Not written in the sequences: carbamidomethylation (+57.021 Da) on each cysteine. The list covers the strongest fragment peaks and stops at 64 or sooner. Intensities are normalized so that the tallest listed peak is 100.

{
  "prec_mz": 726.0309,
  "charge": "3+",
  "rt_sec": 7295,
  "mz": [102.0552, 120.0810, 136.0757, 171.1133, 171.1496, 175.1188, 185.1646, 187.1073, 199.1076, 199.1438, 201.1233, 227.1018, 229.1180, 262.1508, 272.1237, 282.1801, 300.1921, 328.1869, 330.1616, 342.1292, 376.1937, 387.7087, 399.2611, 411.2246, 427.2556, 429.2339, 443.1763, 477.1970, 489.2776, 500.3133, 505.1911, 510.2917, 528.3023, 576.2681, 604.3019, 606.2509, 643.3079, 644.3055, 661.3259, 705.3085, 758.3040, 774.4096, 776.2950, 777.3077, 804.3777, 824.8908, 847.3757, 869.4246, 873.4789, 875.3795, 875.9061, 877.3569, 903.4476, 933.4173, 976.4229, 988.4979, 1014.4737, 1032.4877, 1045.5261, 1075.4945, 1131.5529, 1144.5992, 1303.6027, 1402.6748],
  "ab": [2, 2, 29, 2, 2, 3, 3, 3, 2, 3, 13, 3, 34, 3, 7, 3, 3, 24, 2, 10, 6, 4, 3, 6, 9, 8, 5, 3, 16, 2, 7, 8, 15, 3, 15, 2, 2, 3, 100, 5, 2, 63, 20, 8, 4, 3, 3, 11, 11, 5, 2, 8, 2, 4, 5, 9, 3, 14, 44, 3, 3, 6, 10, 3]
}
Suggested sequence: VEVVTPEDYVGDVIGDLNSR
P(correct): 0.99
Other candidates: none found
PTMs: none; Molecular formula: C94H150N24O35; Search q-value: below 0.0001
What each peak is: 102.0552 -> E immonium, 136.0757 -> Y immonium, 171.1133 -> internal IG, 171.1496 -> internal VV-28, 175.1188 -> y1, 199.1076 -> internal TP, 199.1438 -> internal VV, 201.1233 -> a2, 227.1018 -> internal PE, 229.1180 -> b2, 262.1508 -> y2, 272.1237 -> internal VGD, 300.1921 -> a3, 328.1869 -> b3, 342.1292 -> internal PED, 376.1937 -> y3, 387.7087 -> y7^2, 399.2611 -> a4, 427.2556 -> b4, 429.2339 -> internal EVVT, 443.1763 -> internal TPED, 489.2776 -> y4, 505.1911 -> internal PEDY, 510.2917 -> b5-18, 528.3023 -> b5, 604.3019 -> y5, 644.3055 -> y6-17, 661.3259 -> y6, 774.4096 -> y7, 824.8908 -> y15^2, 869.4246 -> b8, 873.4789 -> y8, 988.4979 -> y9, 1014.4737 -> b9-18, 1032.4877 -> b9, 1045.5261 -> y10, 1131.5529 -> b10, 1144.5992 -> y11, 1303.6027 -> b12, 1402.6748 -> b13

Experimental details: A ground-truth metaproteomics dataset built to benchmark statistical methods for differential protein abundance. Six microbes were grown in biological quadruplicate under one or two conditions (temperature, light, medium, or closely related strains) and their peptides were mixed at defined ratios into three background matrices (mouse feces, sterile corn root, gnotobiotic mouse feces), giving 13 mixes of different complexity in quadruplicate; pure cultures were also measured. The peptides come from proteins digested with trypsin. Fragment spectra were generated by HCD and measured on Orbitrap Exploris 480.